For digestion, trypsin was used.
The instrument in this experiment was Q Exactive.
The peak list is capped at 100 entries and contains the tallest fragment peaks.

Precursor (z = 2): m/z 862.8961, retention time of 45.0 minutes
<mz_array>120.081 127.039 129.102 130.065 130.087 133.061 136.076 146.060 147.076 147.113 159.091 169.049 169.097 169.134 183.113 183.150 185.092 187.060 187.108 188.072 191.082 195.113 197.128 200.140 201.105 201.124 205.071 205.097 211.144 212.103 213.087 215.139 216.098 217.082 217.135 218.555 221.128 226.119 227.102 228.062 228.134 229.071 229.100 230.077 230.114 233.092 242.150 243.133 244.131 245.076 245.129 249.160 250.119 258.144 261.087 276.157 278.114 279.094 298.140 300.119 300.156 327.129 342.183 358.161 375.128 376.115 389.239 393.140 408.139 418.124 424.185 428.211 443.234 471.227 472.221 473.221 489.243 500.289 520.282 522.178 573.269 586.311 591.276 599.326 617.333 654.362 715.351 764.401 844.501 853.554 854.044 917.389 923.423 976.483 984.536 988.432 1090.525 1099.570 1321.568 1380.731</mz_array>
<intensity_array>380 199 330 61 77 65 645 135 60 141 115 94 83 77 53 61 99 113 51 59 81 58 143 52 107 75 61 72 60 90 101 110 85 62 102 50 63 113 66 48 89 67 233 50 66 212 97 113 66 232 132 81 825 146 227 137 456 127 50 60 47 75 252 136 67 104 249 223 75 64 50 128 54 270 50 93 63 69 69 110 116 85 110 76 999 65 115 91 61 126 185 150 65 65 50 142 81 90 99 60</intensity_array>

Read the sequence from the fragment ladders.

Charge 2+ and m/z 862.8961 put the neutral mass of the precursor at 1723.778 Da.

Series: y; read from: C-terminus; start: water plus a proton (19.018):
y1 147.113: +128.095 = K
y2 276.157: +129.044 = E
y3 389.239: +113.082 = L/I
y4 520.282: +131.043 = M
y5 617.333: +97.051 = P
y6 764.401: +147.068 = F
y8 976.483: +212.082 = possibly D + P (order not shown)
y9 1090.525: +114.042 = N
Last y ion to MH+: 634.26 = residues not identified by this step

Stepping through the b ions from the N-terminus, beginning from a proton (1.007):
b2 278.114: +277.107 = possibly N + Y (order not shown)
b3 393.140: +115.026 = D
b4 522.178: +129.038 = E

Between the cleavages of b 522.178 and y 1090.525, by the precursor mass: 113.09 = L/I

Together the steps give <277.107>DELN<212.082>FPMLEK, with each open stretch written as its mass. Each L may be isoleucine.

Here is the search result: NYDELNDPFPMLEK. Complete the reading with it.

The gap of 277.107 is NY, calculated 277.106.
The gap of 212.082 is DP, calculated 212.080.
Calculated mass 1723.776 Da; observed 1723.778 Da.

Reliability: 0.99
Peak identities: imm. F at 120.081, y1-H2O at 129.102, y1-NH3 at 130.087, imm. Y at 136.076, y1 at 147.113, int. DP-CO at 185.092, int. LN-CO at 200.140, int. PM-CO at 201.105, int. DP at 213.087, int. EL-CO at 215.139, int. DE-CO at 217.082, int. PF-CO at 217.135, int. LN at 228.134, int. PM at 229.100, int. ND at 230.077, int. EL at 243.133, int. DE at 245.076, int. PF at 245.129, a2 at 250.119, y2-H2O at 258.144, b2-NH3 at 261.087, y2 at 276.157, b2 at 278.114, int. NDP at 327.129, int. PFP at 342.183, int. DEL at 358.161, b3-H2O at 375.128, b3-NH3 at 376.115, y3 at 389.239, b3 at 393.140, int. YDE at 408.139, int. PMLE at 471.227, int. PFPM at 473.221, y4 at 520.282, b4 at 522.178, int. PFPML at 586.311, y5-H2O at 599.326, y5 at 617.333, int. PFPMLE at 715.351, y6 at 764.401, y8 at 976.483, y9 at 1090.525